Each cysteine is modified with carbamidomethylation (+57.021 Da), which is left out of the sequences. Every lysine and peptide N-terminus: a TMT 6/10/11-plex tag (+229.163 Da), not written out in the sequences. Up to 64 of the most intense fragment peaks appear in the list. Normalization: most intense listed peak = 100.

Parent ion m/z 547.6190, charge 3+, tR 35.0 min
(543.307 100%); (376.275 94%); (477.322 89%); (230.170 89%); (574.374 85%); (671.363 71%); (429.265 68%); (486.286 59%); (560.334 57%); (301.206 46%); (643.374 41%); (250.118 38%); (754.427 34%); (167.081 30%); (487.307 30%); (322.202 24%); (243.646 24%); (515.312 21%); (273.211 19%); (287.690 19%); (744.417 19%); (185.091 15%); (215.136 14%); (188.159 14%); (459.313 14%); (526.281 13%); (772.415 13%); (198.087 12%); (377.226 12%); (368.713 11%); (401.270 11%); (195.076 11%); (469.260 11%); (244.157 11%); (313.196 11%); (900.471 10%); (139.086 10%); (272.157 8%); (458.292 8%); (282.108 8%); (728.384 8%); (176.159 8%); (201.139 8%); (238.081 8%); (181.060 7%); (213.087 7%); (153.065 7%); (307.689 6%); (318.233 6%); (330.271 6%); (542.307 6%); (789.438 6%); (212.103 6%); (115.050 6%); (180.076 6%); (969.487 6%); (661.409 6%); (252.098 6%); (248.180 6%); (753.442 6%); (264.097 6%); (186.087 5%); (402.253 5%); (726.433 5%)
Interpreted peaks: y1 at 376.275, y2 at 477.322, y3 at 574.374, y3²⁺ at 287.690, b1 at 301.206, b2 at 429.265, b3 at 486.286, b4 at 543.307, b5 at 671.363, b6 at 772.415, b7 at 900.471, y2-H2O at 459.313, y4-H3PO4²⁺ at 322.202, b3-NH3 at 469.260, b4-NH3 at 526.281, b8-H3PO4 at 969.487, a1 at 273.211, a2 at 401.270, a3 at 458.292, a4 at 515.312, a5 at 643.374, a6 at 744.417, int. GG at 115.050, int. QG at 186.087, whole tag at 230.170
Assignment: AQGGQTQS[+79.9663]PTK - 99%
Modifications: phosphorylation on S8
Chemical formula: C60[13C]8H116N17[15N]2O25P
Monoisotopic mass: 1639.8336 Da
Precursor error: +0.9 ppm
Intensity explained: 66%
Cleavages seen: 10 of 10
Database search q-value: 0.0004
From protein: Adenylyl cyclase-associated protein 2 (CAP2, P40123)
Position in protein: 294-304
Protein's organism: Homo sapiens
Measured neutral mass: 1639.835 Da
Order not fixed by the main ion series: none

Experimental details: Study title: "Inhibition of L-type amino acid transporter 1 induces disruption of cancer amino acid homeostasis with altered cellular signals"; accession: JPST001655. Species sampled: Homo sapiens. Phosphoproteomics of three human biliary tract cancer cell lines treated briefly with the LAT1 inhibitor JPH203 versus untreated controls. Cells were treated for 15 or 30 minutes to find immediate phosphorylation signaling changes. Recorded for this sample: material: biliary tract cancer cells; strain: KKU-055; time: 30 min; extract: Fe(III)-IMAC phosphopeptide enrichment. The enzyme used for digestion was trypsin. What were the spectra measured on? Q Exactive.